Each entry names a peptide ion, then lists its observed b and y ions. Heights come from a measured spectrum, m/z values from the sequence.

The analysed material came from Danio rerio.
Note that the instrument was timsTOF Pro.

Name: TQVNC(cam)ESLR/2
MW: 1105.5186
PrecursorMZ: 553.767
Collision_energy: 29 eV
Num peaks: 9
230.114 49 b2
329.182 37 b3
375.235 36 y3
443.225 25 b4
504.278 54 y4
664.308 42 y5
778.351 100 y6
877.420 45 y7
1005.478 16 y8

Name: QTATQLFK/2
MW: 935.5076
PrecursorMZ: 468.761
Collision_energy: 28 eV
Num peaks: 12
230.114 33 b2
294.181 33 y2
301.151 55 b3
402.198 37 b4
407.265 83 y3
530.257 11 b5
535.324 23 y4
636.372 54 y5
643.341 7 b6
707.409 100 y6
790.409 13 b7
808.456 39 y7

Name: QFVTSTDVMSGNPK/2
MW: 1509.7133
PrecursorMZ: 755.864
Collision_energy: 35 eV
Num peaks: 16
276.134 73 b2
358.208 66 y3
375.203 84 b3
415.230 14 y4
476.250 17 b4
502.262 26 y5
633.302 51 y6
664.330 16 b6
732.371 73 y7
779.357 37 b7
847.398 17 y8
878.425 19 b8
948.445 27 y9
1035.478 100 y10
1136.525 26 y11
1235.594 13 y12

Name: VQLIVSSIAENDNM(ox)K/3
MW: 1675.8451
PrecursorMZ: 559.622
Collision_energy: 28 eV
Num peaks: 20
228.134 9 b2
294.148 16 y2
341.218 100 b3
408.191 23 y3
419.174 22 y7(2+)
454.302 92 b4
475.716 27 y8(2+)
523.218 27 y4
553.371 49 b5
637.261 26 y5
640.403 30 b6
725.366 25 y13(2+)
727.435 32 b7
766.304 48 y6
837.341 5 y7
840.519 15 b8
911.556 21 b9
1037.457 6 y9
1124.489 11 y10
1223.557 15 y11

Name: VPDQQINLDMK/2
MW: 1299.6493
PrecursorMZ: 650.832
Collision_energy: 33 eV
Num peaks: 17
278.153 56 y2
312.155 39 b3
393.180 93 y3
440.214 46 b4
506.264 44 y4
568.273 42 b5
620.307 100 y5
681.357 50 b6
733.391 48 y6
795.400 38 b7
861.450 51 y7
908.484 10 b8
989.508 21 y8
1023.511 46 b9
1104.535 12 y9
1154.551 36 b10
1201.588 42 y10

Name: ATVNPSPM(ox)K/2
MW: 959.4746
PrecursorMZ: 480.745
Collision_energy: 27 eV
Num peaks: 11
272.160 27 b3
294.148 23 y2
386.203 21 b4
391.201 100 y3
478.233 24 y4
570.288 25 b6
575.286 69 y5
689.329 51 y6
788.397 21 y7
814.376 13 b8
889.445 21 y8

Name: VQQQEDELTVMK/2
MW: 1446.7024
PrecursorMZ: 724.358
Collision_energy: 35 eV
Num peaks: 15
228.134 33 b2
278.153 66 y2
356.193 53 b3
377.222 27 y3
478.269 18 y4
484.251 25 b4
591.353 100 y5
613.294 93 b5
720.396 12 y6
728.321 42 b6
835.423 16 y7
964.466 14 y8
970.448 89 b8
1092.524 16 y9
1220.583 34 y10

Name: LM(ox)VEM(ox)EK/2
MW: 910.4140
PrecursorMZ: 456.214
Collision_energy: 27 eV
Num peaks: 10
261.127 23 b2
276.155 10 y2
360.195 66 b3
423.191 39 y3
489.238 10 b4
552.233 60 y4
636.273 14 b5
651.302 100 y5
765.316 10 b6
798.337 32 y6

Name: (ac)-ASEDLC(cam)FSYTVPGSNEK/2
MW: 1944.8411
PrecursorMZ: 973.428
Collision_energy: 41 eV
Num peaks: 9
445.157 100 b4
534.252 15 y5
558.241 97 b5
631.305 59 y6
718.271 41 b6
730.373 69 y7
831.421 20 y8
865.340 74 b7
1081.516 16 y10